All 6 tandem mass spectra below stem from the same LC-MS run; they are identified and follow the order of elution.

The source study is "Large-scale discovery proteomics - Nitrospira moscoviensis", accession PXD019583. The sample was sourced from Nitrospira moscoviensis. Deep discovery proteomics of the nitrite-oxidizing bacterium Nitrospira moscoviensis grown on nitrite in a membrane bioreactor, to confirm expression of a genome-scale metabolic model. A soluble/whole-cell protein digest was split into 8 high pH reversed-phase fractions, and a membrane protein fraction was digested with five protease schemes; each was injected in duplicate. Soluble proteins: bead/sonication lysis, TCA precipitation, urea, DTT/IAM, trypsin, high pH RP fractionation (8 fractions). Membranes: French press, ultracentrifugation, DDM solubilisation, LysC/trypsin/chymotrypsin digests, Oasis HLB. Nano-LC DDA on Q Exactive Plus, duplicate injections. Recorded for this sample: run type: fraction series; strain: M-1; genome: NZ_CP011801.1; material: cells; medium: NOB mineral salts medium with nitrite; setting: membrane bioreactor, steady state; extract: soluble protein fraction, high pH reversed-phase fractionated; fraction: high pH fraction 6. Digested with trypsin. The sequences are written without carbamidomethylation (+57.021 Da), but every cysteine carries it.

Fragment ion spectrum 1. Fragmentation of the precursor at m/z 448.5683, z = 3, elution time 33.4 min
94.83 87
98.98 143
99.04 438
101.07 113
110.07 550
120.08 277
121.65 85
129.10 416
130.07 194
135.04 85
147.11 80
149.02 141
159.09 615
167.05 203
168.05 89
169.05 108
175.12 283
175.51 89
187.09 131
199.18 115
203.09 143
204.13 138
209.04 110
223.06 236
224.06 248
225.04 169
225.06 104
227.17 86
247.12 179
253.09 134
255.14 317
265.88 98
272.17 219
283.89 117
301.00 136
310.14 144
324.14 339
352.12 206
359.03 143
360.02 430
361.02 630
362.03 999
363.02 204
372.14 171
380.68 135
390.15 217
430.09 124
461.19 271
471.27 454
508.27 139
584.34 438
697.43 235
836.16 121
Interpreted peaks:
175.12  y1 +R
272.17  y2 +P
471.27  y4 +AQ
584.34  y5 +I
697.43  y6 +L
253.09  b2 +HD
390.15  b3 +H
461.19  b4 +A
324.14  b5++ +W
380.68  b6++ +L
255.14  y2-NH3
372.14  b3-H2O
101.07  imm Q
110.07  imm H
159.09  imm W
Candidate: HDHAWLIAQPR [high]

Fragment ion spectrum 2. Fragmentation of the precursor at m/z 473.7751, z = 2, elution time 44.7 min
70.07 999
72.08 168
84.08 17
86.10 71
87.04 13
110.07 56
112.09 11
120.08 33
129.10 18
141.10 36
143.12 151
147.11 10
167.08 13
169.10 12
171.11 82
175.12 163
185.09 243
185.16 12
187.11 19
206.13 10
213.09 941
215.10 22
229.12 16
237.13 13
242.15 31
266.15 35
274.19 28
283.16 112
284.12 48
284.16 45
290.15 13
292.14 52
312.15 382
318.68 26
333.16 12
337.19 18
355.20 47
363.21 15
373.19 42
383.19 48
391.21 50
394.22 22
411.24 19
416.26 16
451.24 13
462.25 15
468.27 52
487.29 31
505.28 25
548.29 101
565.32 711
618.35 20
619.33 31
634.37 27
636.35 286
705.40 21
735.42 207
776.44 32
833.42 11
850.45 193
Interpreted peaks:
175.12  y1 +R
416.26  y4 +AIG
487.29  y5 +A
634.37  y6 +F
705.40  y7 +A
776.44  y8 +A
171.11  b2 +AV
242.15  b3 +A
143.12  a2
72.08  imm V
86.10  imm L/I
112.09  imm R-NH3
120.08  imm F
Candidate: AVAAFAAIGR [fairly high]

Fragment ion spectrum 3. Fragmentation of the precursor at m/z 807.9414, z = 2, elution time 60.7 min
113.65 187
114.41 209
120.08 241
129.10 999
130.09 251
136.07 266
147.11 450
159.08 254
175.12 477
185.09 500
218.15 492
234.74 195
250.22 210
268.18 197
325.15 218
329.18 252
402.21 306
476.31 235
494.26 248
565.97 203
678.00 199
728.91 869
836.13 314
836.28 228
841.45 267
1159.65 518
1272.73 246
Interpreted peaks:
147.11  y1 +K
218.15  y2 +A
494.26  y4 +FE
1159.65  y10
1272.73  y11 +L
728.91  y13++ +PS
159.08  b2 +AS
129.10  y1-H2O
130.09  y1-NH3
329.18  y3-H2O
325.15  b4-H2O
185.09  int SP
120.08  imm F
Candidate: ASPSLGLLRPEFEAK [fairly high]

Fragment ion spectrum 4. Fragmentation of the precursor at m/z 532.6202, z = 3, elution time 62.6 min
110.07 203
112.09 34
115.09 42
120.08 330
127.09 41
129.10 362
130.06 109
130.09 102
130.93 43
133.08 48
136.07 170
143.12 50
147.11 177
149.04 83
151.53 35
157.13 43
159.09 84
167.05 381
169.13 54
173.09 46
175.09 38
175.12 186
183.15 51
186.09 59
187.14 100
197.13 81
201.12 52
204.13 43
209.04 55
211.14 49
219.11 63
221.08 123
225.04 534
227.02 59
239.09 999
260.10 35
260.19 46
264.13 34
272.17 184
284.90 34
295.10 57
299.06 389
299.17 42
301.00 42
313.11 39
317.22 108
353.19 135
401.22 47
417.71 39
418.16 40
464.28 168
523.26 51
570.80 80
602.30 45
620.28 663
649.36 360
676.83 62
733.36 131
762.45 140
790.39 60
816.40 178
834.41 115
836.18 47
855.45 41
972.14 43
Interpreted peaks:
147.11  y1 +K
260.19  y2 +L
317.22  y3 +G
464.28  y4 +F
649.36  y6 +GQ
762.45  y7 +L
620.28  b6
733.36  b7 +I
834.41  b8 +T
417.71  b8++
129.10  y1-H2O
130.09  y1-NH3
816.40  b8-H2O
299.17  int LGQ
112.09  imm R-NH3
120.08  imm F
136.07  imm Y
Candidate: AYRGGDITLGQFGLK [high]

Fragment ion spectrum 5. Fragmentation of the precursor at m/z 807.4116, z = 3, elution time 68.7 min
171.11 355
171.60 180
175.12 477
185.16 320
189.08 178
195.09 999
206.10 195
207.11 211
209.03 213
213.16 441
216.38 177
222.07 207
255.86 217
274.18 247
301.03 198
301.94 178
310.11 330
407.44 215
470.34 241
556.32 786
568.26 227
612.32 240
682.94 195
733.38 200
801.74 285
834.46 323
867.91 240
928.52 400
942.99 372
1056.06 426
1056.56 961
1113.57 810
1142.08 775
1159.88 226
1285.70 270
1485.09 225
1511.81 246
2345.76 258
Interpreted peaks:
175.12  y1 +R
556.32  y6
928.52  y10
1285.70  y13 +PFL
1511.81  y15 +PE
834.46  y16++ +R
1056.06  y21++
1113.57  y22++ +D
1142.08  y23++ +G
195.09  b2 +HG
310.11  b3 +D
568.26  b11++
867.91  b17-NH3++
801.74  prec-NH3+++
171.11  int AV
1056.56  y21++ 13C
Candidate: HGDGAVTDRPEPFLTASIPGIGGR [fairly high]

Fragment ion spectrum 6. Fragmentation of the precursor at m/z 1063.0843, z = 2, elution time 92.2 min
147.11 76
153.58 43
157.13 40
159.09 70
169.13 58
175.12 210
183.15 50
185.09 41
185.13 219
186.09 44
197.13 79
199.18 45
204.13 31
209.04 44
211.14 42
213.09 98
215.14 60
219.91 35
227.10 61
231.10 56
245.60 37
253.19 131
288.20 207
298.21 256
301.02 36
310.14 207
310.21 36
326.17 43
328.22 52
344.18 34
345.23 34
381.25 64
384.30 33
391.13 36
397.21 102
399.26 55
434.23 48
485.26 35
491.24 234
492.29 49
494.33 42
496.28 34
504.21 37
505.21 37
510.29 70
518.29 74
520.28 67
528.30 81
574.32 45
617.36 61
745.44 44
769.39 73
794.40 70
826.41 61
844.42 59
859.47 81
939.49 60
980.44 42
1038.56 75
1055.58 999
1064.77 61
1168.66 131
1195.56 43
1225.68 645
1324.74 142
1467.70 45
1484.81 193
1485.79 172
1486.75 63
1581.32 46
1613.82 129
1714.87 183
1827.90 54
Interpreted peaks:
175.12  y1 +R
288.20  y2 +L
518.29  y4 +TE
617.36  y5 +V
859.47  y7 +NQ
1055.58  y9 +PV
528.30  y9++
1168.66  y10 +L
1225.68  y11 +G
1324.74  y12 +V
1613.82  y14 +EC
1714.87  y15 +T
185.13  b2 +LA
298.21  b3 +I
1038.56  y9-NH3
494.33  b5-H2O
939.49  b9-H2O
157.13  a2
169.13  int PV-CO
183.15  int LP-CO
197.13  int PV
211.14  int LP
213.09  int TE-H2O
215.14  int LT
231.10  int TE
310.21  int LPV
326.17  int LTE-H2O
328.22  int ILT
344.18  int LTE
391.13  int TEC
399.26  int AILT
504.21  int LTEC
Candidate: LAILTECVGLPVNQVTELR [high]